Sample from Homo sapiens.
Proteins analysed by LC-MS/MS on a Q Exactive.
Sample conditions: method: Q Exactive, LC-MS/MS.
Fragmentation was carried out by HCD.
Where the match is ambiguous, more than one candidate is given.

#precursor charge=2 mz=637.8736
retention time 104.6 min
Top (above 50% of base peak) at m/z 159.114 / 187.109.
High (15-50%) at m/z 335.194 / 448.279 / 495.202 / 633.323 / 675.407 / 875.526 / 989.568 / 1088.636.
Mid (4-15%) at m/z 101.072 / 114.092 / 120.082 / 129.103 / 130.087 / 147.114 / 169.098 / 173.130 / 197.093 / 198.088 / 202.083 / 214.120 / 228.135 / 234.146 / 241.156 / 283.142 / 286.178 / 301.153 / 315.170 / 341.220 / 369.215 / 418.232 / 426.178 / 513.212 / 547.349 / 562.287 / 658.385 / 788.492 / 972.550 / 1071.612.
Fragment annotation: {"101.072": "imm Q", "129.103": "y1-H2O", "130.087": "y1-NH3", "147.114": "y1", "159.114": "a2", "169.098": "b2-H2O", "187.109": "b2", "202.083": "internal NS", "214.120": "internal VN", "228.135": "internal QV", "234.146": "y2", "283.142": "internal VNS-H2O", "286.178": "b3", "301.153": "internal VNS", "315.170": "internal NSI", "335.194": "y3", "341.220": "internal IQV", "448.279": "y4", "547.349": "y5", "658.385": "y6-NH3", "675.407": "y6", "788.492": "y7", "875.526": "y8", "972.550": "y9-NH3", "989.568": "y9", "1071.612": "y10-NH3", "1088.636": "y10"}
Putative IDs:
1. SVVNSIQVLTSK (99%)
Modifications: none
Elemental formula: C55H99N15O19
Monoisotopic mass: 1273.7242 Da
Matched intensity: 82%
Bond coverage: 10 of 11
Protein: Ribosome-binding protein 1 (RRBP1, Q9P2E9)
Taxon: Homo sapiens
Stretches of unproven order: S1-V2